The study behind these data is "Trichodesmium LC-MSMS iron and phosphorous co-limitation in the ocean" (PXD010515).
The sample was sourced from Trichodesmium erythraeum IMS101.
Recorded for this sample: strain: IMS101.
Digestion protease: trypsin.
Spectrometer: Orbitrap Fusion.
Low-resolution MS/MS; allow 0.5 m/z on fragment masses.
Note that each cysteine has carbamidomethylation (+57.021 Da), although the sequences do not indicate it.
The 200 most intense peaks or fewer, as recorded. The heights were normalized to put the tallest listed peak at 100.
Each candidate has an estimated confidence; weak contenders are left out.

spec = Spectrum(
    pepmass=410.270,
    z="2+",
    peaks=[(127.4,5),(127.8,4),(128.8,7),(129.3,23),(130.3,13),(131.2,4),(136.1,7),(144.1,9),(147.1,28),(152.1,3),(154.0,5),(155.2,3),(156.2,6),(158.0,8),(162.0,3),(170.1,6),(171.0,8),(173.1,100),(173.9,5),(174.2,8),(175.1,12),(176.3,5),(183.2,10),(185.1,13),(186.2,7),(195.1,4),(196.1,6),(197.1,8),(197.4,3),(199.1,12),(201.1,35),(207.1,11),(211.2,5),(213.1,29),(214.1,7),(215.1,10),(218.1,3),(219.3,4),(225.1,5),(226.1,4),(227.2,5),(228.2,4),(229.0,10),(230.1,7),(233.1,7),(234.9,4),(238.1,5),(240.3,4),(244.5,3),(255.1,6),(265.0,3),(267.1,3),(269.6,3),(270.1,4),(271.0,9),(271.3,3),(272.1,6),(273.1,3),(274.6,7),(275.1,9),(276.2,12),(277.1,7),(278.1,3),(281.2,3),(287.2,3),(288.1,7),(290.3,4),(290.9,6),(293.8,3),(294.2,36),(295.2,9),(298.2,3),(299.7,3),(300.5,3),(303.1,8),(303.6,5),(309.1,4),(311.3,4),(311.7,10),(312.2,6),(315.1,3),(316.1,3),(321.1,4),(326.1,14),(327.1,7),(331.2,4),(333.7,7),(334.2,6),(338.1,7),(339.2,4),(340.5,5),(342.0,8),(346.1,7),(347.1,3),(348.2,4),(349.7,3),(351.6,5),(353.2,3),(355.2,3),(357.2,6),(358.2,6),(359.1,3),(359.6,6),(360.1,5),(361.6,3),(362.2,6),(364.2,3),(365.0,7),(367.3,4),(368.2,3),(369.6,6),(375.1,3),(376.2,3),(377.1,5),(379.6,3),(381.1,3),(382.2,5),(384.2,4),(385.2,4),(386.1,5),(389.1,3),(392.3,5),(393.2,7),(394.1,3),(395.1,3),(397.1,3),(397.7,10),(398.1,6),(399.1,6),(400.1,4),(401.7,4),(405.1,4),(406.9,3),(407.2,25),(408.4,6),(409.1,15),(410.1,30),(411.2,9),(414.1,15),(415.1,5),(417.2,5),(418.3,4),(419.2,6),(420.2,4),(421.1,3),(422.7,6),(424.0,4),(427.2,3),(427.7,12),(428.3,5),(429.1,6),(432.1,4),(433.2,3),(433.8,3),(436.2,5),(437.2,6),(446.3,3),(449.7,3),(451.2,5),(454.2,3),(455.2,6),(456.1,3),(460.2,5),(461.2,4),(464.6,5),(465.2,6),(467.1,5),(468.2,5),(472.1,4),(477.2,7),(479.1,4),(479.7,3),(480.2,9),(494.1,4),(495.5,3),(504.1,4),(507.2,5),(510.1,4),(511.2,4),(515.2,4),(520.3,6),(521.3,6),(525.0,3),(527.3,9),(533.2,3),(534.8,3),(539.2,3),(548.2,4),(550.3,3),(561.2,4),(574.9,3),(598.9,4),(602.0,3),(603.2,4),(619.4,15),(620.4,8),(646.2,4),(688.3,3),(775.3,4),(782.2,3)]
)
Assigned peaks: 147.1 -> y1 | 173.1 -> a2 | 183.2 -> b2-H2O | 201.1 -> b2 | 276.2 -> y2-H2O | 294.2 -> y2 | 407.2 -> y3 | 408.4 -> y3 13C | 619.4 -> y5
Assignment: TVVILFK
Est. probability: 99%
Runners-up: none in contention
Mods: none
Formula: C41H70N8O9
Calculated monoisotopic mass: 818.5266 Da
Matched intensity: 20%
Backbone bonds with an ion: 4 of 6
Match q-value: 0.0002
Protein match: Anti-sigma factor antagonist (Tery_1523, Q115L7)
Organism: Trichodesmium erythraeum
Measured neutral mass: 818.525 Da
Residues the ladder does not order: T1-V2, V3-I4